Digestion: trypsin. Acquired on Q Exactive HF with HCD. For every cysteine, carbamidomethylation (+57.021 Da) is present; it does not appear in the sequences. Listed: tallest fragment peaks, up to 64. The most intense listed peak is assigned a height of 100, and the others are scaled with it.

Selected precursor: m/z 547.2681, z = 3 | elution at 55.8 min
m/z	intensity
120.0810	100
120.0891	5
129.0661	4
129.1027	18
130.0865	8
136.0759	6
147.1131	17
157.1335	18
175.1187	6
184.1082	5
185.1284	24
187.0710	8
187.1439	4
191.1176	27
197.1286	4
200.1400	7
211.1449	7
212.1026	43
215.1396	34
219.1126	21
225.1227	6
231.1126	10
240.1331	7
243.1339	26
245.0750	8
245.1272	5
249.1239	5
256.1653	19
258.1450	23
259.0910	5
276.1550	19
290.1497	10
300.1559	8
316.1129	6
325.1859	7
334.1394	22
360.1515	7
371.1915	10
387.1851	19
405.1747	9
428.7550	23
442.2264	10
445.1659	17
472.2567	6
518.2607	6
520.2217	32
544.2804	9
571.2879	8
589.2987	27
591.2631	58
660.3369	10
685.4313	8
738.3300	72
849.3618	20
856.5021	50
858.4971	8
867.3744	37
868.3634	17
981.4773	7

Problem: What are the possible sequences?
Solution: LAAFADALEFADEEK
Probability: 99%

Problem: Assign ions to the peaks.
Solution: {"120.0810": "F immonium", "738.3300": "y(6)", "591.2631": "y(5)", "867.3744": "y(7)", "215.1396": "int. LE-CO", "520.2217": "y(4)", "191.1176": "int. AF-CO", "589.2987": "b(6)", "243.1339": "int. LE", "185.1284": "b(2)", "258.1450": "y(2)-H2O", "334.1394": "int. FAD", "219.1126": "int. AF", "849.3618": "y(7)-H2O", "276.1550": "y(2)", "387.1851": "y(3)-H2O", "256.1653": "b(3)", "157.1335": "a(2)", "129.1027": "y(1)-H2O", "147.1131": "y(1)", "290.1497": "int. AAF", "660.3369": "b(7)", "371.1915": "int. ADAL", "405.1747": "int. AFAD", "571.2879": "b(6)-H2O", "130.0865": "y(1)-NH3", "187.0710": "int. AD", "245.0750": "int. DE", "300.1559": "int. DAL", "225.1227": "int. LE-H2O", "316.1129": "int. ADE", "259.0910": "int. EE"}